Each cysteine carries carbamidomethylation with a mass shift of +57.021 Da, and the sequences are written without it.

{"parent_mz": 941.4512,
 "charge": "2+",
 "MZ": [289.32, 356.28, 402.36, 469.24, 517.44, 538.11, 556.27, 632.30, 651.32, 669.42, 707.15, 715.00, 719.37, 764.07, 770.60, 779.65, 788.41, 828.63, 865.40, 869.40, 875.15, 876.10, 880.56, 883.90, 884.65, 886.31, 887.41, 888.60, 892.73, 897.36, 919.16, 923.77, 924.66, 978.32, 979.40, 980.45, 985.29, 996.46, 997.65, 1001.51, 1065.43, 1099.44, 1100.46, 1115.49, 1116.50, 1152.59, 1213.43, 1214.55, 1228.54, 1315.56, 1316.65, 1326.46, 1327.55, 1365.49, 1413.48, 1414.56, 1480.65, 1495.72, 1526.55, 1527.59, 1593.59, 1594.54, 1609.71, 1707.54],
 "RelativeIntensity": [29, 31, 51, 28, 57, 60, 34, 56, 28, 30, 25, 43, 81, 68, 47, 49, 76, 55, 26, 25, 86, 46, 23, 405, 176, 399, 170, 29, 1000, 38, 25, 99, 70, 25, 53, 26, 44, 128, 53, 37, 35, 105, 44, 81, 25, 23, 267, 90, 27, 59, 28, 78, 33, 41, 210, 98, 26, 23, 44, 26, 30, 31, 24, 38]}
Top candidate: ILEISLNNVS[+79.9663]SDDLNR
Probability: 0.70
Other possibilities: ILEISLNNVSS[+79.9663]DDLNR (prob. 0.30)
Fragment assignments for the first candidate: 289.32 = y2; 402.36 = y3; 517.44 = y4; 632.30 = y5; 719.37 = y6; 886.31 = y7; 985.29 = y8; 1099.44 = y9; 1213.43 = y10; 1326.46 = y11; 1413.48 = y12; 1526.55 = y13; 764.07 = y13 2+; 884.65 = y15 2+; 356.28 = b3; 469.24 = b4; 556.27 = b5; 669.42 = b6; 897.36 = b8; 996.46 = b9; 1365.49 = b12; 1480.65 = b13; 1593.59 = b14; 788.41 = y7-H3PO4; 1001.51 = y9-H3PO4; 1115.49 = y10-H3PO4; 1228.54 = y11-H3PO4; 1315.56 = y12-H3PO4; 715.00 = y13-H3PO4 2+; 651.32 = b6-H2O; 880.56 = b8-NH3; 979.40 = b9-NH3; 1065.43 = b10-H3PO4; 1152.59 = b11-H3PO4; 1495.72 = b14-H3PO4; 1609.71 = b15-H3PO4; 892.73 = prec-H3PO4 2+; 980.45 = b9-NH3 isotope; 997.65 = b9 isotope; 1100.46 = y9 isotope; 1116.50 = y10-H3PO4 isotope; 1214.55 = y10 isotope; 1316.65 = y12-H3PO4 isotope; 1327.55 = y11 isotope; 1414.56 = y12 isotope; 1527.59 = y13 isotope; 1594.54 = b14 isotope

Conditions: The sample originates from Arabidopsis thaliana. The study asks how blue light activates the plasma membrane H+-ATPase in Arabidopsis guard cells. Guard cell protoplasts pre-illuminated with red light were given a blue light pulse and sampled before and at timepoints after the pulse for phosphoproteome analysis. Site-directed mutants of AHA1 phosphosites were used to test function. Experimental condition: material: guard cell protoplasts; extract: phosphopeptides (HAMMOC enrichment). Proteolysis: trypsin. Which instrument? LTQ Orbitrap. Fragments were measured at unit resolution, so match them within 0.5 m/z.